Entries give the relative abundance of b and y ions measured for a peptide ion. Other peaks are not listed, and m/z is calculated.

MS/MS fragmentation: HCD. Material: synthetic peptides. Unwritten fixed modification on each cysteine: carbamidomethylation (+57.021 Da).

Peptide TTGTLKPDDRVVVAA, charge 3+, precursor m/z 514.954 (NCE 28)
1) 161.092 40 <y2+>
2) 203.103 30 <b2+>
3) 260.160 3 <y3+>
4) 361.172 3 <b4+>
5) 471.256 7 <y9++>
6) 474.256 5 <b5+>
7) 535.304 6 <y10++>
8) 591.846 8 <y11++>
9) 642.351 39 <b12++>
10) 670.880 100 <y13++>
11) 691.886 76 <b13++>
12) 721.404 19 <y14++>
13) 727.404 61 <b14++>
14) 729.425 4 <y7+>
15) 941.505 17 <y9+>

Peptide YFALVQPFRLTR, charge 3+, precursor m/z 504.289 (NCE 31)
1) 175.119 3 <y1+>
2) 276.167 1 <y2+>
3) 311.139 9 <b2+>
4) 346.714 1 <y5++>
5) 382.176 3 <b3+>
6) 389.251 1 <y3+>
7) 395.240 3 <y6++>
8) 459.269 4 <y7++>
9) 495.260 1 <b4+>
10) 508.804 14 <y8++>
11) 545.352 1 <y4+>
12) 565.346 20 <y9++>
13) 600.864 100 <y10++>
14) 674.398 23 <y11++>
15) 789.473 1 <y6+>
16) 917.532 1 <y7+>
17) 1016.600 1 <y8+>

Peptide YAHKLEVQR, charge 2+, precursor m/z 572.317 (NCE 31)
1) 175.119 16 <y1+>
2) 372.167 32 <b3+>
3) 386.737 3 <y6++>
4) 402.246 9 <y3+>
5) 455.267 100 <y7++>
6) 490.785 22 <y8++>
7) 500.262 9 <b4+>
8) 531.289 18 <y4+>
9) 613.346 3 <b5+>
10) 644.373 60 <y5+>
11) 742.388 2 <b6+>
12) 772.468 56 <y6+>
13) 909.526 8 <y7+>

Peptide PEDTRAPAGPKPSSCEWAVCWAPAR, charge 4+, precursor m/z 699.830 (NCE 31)
1) 172.108 4 <y3++>
2) 175.119 19 <y1+>
3) 227.103 14 <b2+>
4) 246.156 5 <y2+>
5) 342.130 7 <b3+>
6) 343.209 54 <y3+>
7) 380.682 20 <y6++>
8) 414.246 61 <y4+>
9) 430.216 3 <y7++>
10) 560.791 5 <b11++>
11) 560.926 19 <b16+++>
12) 599.278 9 <b5+>
13) 600.325 66 <y5+>
14) 609.317 9 <b12++>
15) 622.953 21 <b17+++>
16) 623.295 17 <y10++>
17) 646.632 14 <b18+++>
18) 670.315 17 <b6+>
19) 696.349 7 <b14++>
20) 733.347 4 <y20+++>
21) 760.356 100 <y6+>
22) 776.365 8 <b15++>
23) 790.343 4 <y13++>
24) 838.405 11 <b8+>
25) 840.886 78 <b16++>
26) 859.424 51 <y7+>
27) 895.427 9 <b9+>
28) 930.461 26 <y8+>
29) 933.926 17 <b17++>
30) 969.444 34 <b18++>
31) 1018.978 12 <b19++>
32) 1116.541 6 <y9+>
33) 1120.575 6 <b11+>